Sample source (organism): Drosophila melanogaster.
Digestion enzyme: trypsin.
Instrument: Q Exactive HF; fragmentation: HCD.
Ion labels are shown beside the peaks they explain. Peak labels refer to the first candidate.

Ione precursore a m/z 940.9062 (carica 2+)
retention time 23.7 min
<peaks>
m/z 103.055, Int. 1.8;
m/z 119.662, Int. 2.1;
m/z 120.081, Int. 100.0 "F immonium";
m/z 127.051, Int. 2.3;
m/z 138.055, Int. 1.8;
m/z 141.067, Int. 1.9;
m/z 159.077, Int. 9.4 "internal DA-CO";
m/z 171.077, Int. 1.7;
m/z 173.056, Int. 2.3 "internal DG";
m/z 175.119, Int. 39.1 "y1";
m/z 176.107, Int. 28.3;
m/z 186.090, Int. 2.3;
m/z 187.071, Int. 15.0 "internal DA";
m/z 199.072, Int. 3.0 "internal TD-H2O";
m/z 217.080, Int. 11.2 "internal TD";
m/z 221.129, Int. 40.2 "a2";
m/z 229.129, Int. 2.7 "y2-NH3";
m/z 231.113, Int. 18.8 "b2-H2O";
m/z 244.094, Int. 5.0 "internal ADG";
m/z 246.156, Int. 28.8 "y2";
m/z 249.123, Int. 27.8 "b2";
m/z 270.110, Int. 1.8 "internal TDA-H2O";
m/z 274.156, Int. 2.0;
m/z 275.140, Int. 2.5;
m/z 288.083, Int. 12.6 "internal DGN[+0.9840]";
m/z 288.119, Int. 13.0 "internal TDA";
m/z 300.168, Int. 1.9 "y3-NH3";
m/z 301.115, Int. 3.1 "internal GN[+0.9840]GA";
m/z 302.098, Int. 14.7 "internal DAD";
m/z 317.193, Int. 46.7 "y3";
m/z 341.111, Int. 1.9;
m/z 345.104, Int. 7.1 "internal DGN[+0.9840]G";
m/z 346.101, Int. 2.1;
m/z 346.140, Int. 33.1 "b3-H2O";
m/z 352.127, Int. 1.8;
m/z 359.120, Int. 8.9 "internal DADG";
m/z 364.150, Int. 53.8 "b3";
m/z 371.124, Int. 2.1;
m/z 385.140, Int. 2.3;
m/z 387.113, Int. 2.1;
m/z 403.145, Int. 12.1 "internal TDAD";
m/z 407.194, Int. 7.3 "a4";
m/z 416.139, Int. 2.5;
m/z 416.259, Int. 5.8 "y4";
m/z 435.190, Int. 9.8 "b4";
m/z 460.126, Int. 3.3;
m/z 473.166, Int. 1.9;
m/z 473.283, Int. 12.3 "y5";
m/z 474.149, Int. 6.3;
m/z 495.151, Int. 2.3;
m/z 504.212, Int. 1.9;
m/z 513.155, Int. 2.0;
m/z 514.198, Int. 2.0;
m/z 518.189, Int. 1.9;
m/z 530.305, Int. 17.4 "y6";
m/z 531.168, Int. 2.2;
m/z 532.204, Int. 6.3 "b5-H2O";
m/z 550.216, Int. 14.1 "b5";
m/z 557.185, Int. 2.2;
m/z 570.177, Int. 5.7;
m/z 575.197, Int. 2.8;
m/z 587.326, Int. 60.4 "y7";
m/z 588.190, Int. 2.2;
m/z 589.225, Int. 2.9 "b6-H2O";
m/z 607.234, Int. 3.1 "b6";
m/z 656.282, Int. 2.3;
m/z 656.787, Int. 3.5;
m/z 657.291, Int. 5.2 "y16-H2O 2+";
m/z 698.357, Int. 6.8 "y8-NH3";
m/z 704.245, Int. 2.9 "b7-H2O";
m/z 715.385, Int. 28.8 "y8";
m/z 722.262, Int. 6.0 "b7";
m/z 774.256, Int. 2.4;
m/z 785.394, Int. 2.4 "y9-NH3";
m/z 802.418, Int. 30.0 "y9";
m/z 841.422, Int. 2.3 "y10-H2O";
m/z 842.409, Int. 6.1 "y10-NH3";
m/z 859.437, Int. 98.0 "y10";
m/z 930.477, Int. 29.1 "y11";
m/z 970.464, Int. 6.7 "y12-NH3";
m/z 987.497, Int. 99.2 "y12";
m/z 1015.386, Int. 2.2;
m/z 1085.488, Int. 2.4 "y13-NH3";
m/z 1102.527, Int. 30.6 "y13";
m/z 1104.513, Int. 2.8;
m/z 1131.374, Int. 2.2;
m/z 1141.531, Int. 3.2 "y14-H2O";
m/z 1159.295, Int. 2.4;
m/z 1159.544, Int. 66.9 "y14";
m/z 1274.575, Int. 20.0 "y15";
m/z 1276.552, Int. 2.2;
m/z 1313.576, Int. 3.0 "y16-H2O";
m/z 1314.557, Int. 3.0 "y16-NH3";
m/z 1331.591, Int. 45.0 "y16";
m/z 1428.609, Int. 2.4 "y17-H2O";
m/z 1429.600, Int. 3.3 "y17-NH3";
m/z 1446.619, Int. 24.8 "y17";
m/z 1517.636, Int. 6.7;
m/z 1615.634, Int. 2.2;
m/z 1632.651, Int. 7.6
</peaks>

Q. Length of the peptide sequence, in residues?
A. Peptide length = 21 residues.

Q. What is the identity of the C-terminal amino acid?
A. Arginine [R].

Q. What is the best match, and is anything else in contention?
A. FTDADGN[+0.9840]GN[+0.9840]GAGSQGGGVAAR
P(correct): 99%

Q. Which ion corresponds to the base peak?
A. The annotation at m/z 120.081 is F immonium, which stands for the immonium ion of phenylalanine.

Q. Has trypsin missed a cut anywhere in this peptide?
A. None present.